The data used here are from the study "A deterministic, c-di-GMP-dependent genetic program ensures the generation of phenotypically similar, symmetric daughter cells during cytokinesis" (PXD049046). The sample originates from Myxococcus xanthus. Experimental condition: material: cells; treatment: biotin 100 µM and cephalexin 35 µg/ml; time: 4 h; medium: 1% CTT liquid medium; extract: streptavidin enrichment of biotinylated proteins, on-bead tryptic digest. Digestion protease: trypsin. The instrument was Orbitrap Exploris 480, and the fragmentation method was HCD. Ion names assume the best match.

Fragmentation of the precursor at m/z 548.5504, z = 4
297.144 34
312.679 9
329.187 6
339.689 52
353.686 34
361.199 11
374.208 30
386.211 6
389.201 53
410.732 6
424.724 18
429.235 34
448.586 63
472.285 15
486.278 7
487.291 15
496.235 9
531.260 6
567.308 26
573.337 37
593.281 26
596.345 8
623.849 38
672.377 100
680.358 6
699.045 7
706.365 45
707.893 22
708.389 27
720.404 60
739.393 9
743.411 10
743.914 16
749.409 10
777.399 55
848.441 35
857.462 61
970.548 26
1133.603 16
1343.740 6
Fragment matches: y4 (472.285) | y5 (573.337) | y6 (720.404) | y7 (857.462) | y7^2 (429.235) | y8 (970.548) | y9 (1133.603) | y9^2 (567.308) | y10^2 (623.849) | y11 (1343.740) | y11^2 (672.377) | y11^3 (448.586) | y12^2 (707.893) | y13^2 (743.411) | b6 (593.281) | b6^2 (297.144) | b7 (706.365) | b7^2 (353.686) | b8 (777.399) | b8^2 (389.201) | b9 (848.441) | b9^2 (424.724) | a8 (749.409) | internal-PLY (374.208) | internal-PLYL (487.291) | y12^2 isotope (708.389) | y13^2 isotope (743.914)
Peptide: PGPHFGLAAPLYLHFTSPIR
Assignment confidence: 0.99
PTMs: none; Elemental formula: C106H155N27O24; Calculated monoisotopic mass: 2190.1738 Da; Precursor mass error: -0.6 ppm; Intensity explained: 87%; Bonds covered: 11 of 19; Observed mass: 2190.172 Da